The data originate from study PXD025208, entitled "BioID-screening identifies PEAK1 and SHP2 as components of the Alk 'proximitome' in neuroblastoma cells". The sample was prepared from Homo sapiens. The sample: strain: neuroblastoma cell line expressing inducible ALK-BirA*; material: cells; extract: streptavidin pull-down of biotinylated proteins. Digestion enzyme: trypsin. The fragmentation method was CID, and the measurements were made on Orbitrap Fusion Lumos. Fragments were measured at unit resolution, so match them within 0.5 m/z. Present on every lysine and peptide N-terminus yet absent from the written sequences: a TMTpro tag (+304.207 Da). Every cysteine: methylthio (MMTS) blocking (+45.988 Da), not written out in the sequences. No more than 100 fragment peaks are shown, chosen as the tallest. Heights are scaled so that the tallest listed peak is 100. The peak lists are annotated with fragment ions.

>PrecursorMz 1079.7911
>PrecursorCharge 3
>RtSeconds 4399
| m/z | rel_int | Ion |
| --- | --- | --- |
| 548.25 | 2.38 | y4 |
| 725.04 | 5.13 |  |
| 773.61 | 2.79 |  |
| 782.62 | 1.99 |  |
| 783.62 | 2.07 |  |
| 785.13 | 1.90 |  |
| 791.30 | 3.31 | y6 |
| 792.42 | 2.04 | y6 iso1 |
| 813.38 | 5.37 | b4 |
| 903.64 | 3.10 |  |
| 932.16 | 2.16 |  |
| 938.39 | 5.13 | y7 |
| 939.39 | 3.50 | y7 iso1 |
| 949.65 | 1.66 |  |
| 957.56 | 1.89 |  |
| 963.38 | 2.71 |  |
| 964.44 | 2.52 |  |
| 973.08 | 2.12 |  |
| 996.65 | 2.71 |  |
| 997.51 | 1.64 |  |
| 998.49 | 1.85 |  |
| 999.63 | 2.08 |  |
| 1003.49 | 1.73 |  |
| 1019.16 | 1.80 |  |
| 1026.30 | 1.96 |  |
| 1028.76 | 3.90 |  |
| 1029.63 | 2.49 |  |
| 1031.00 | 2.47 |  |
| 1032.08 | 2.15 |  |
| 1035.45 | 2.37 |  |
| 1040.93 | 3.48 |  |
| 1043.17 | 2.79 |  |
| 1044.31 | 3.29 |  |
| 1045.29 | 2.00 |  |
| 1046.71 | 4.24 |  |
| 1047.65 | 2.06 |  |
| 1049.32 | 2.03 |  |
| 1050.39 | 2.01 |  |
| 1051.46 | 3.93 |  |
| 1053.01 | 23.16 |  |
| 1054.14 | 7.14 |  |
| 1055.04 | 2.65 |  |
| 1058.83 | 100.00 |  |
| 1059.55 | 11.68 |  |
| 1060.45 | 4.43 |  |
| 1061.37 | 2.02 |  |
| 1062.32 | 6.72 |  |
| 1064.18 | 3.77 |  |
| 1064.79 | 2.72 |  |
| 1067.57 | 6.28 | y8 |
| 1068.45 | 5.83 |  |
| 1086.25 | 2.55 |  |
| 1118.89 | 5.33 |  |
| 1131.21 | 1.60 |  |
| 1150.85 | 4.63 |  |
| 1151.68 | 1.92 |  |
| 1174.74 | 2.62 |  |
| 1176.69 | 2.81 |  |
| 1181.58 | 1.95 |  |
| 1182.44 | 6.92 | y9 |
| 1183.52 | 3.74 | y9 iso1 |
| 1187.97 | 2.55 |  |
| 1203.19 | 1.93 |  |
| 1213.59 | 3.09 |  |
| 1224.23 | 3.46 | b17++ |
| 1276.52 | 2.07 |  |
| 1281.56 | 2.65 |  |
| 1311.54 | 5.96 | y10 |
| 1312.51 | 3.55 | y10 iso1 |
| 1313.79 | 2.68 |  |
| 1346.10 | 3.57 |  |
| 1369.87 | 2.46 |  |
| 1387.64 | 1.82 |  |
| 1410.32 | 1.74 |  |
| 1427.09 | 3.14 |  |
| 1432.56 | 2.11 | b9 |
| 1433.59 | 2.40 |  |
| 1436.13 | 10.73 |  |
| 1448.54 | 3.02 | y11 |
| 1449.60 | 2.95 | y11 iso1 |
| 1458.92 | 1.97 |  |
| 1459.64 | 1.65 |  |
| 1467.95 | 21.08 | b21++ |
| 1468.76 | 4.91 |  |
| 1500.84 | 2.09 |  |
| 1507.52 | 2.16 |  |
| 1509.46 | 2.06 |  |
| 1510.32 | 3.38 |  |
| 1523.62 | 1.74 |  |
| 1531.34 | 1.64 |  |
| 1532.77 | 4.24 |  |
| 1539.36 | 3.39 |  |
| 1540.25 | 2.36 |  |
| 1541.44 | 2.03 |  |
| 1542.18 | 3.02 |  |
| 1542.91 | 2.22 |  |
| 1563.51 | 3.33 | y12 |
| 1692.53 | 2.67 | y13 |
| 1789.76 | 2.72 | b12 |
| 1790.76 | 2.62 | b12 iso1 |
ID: TYEDM(ox)TLEELEDHEDEFNEEDER, probability 0.99
Molecular formula: C128[13C]7H198N30[15N]2O58S | Precursor error: +2.8 ppm | Share of listed intensity explained: 21% | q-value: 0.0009 | Taxon: Homo sapiens | Stretches of unproven order: T1-D4, M5-E9, N18-E19, E20-D21, E22-R23